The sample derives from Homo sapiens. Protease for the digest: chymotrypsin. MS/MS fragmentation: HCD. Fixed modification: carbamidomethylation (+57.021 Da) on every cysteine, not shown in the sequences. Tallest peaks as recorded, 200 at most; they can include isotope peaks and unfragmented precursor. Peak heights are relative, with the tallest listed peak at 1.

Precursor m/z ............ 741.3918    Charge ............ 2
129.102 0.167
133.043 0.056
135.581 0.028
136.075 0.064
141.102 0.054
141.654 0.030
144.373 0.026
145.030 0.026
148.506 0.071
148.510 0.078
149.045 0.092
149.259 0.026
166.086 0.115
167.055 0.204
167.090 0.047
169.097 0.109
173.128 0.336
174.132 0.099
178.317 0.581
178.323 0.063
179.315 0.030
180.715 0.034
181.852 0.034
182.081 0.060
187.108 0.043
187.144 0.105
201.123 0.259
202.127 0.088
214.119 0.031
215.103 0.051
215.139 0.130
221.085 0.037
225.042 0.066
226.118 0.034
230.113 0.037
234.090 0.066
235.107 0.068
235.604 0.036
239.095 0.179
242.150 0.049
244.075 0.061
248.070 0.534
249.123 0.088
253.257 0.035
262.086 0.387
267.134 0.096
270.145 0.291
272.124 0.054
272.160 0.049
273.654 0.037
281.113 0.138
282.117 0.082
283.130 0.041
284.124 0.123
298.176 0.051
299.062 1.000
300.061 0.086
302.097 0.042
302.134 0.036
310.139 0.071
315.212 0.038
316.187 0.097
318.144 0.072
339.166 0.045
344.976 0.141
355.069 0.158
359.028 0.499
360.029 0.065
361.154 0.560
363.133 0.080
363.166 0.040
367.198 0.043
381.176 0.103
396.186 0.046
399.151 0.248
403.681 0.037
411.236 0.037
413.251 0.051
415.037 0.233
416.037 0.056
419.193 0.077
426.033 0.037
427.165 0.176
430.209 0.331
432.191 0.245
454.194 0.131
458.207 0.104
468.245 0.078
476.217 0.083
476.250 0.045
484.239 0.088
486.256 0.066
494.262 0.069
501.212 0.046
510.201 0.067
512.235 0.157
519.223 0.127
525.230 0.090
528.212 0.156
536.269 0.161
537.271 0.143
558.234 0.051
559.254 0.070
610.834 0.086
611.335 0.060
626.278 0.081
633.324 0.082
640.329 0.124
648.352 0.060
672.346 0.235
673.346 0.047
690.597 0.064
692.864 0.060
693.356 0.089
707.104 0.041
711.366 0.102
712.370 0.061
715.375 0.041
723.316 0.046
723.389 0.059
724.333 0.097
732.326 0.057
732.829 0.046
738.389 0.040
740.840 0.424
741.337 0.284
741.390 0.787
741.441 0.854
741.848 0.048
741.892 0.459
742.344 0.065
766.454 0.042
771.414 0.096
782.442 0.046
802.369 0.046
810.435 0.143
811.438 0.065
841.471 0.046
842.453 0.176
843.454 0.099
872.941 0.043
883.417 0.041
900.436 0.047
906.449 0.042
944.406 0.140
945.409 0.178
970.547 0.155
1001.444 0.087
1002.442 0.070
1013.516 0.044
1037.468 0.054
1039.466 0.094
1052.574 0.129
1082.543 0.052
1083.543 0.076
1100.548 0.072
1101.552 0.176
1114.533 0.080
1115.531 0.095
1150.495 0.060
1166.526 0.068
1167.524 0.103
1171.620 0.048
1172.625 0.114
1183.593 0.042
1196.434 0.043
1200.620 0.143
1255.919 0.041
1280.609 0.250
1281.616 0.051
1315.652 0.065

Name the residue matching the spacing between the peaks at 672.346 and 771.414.
Measured gap 99.068 versus residue mass 99.068: a match to valine (V).

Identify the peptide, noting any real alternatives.
PADDLKAVGGKPAGW, probability 99%

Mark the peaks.
y4 at 430.209; y7 +GGK at 672.346; y8 +V at 771.414; y9 +A at 842.453; y10 +K at 970.547; y14++ at 692.864; b2 +PA at 169.097; b3 +D at 284.124; b4 +D at 399.151; b5 +L at 512.235; b6 +K at 640.329; b7 +A at 711.366; b8 +V at 810.435; b11 +GGK at 1052.574; b13++ +PA at 610.834; b7-H2O at 693.356; a2 at 141.102; a5 at 484.239; a8 at 782.442; parent++ at 741.390; b13++ isotope at 611.335; y7 isotope at 673.346; b7 isotope at 712.370; parent++ isotope at 741.892; b8 isotope at 811.438; y9 isotope at 843.454

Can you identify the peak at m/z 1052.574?
m/z 1052.574 is labelled b11, which refers to the first 11 residues (PADDLKAVGGK), charge 1+.

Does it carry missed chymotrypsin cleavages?
1: after L5.

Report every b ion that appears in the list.
b2, b3, b4, b5, b6, b7, b8, b11 and b13.